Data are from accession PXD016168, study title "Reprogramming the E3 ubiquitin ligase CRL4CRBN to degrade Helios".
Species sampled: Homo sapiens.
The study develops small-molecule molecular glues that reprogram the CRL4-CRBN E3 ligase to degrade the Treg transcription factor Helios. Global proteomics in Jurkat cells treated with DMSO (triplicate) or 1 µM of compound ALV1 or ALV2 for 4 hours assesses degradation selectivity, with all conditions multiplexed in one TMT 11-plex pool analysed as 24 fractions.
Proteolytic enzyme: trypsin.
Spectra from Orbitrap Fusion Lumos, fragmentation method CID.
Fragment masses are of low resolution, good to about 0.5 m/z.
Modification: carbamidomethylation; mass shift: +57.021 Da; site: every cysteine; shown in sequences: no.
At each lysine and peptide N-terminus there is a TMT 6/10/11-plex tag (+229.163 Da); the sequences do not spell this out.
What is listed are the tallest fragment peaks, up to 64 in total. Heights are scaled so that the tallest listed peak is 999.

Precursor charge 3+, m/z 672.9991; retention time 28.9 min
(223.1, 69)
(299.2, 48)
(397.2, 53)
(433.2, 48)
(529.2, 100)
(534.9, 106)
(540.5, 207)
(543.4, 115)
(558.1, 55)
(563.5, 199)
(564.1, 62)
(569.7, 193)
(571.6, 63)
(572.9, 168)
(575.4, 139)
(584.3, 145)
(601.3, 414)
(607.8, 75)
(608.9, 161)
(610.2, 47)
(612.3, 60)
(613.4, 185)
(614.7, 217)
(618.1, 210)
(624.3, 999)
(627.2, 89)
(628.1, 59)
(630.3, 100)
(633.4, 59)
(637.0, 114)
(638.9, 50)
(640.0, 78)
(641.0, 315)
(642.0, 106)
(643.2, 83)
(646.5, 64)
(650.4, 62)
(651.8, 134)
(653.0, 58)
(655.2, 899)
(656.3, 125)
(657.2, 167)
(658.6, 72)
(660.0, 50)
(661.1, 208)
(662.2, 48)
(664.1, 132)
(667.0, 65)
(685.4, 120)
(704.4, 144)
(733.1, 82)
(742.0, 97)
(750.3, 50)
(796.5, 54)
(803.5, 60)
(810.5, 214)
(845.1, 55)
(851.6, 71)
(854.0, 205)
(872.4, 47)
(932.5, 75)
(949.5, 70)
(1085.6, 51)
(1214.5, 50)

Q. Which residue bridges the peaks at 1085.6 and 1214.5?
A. For a gap of 128.9, the match is glutamate (E), with residue mass 129.0.

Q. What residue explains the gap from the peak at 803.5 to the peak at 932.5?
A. Observed difference: 129.0. Matching residue: glutamate (E). Residue mass: 129.0.

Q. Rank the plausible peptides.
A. TSSAQVEGGVHSLHSYE
Confidence in the match: 99%

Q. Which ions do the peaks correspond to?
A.
y7 872.4
y10 +GGV 1085.6
y10++ 543.4
y11 +E 1214.5
y11++ 607.8
y12++ +V 657.2
b5 704.4
b6 +V 803.5
b7 +E 932.5
b12++ 685.4
b13++ +L 742.0
b14++ +H 810.5
b15++ +S 854.0
b15+++ 569.7
b16+++ +Y 624.3
y5-H2O 630.3
b13-H2O++ 733.1
b15-H2O++ 845.1

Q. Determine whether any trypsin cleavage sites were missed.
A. No, none.

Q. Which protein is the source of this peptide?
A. Inosine-5'-monophosphate dehydrogenase 2 (IMPDH2, P12268), residues 494 to 510.

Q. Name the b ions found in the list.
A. b5, b6, b7, b12, b13, b14, b15 and b16.

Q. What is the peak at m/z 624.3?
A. The signal at m/z 624.3 corresponds to b16+++, namely the first 16 residues (TSSAQVEGGVHSLHSY), charge 3+.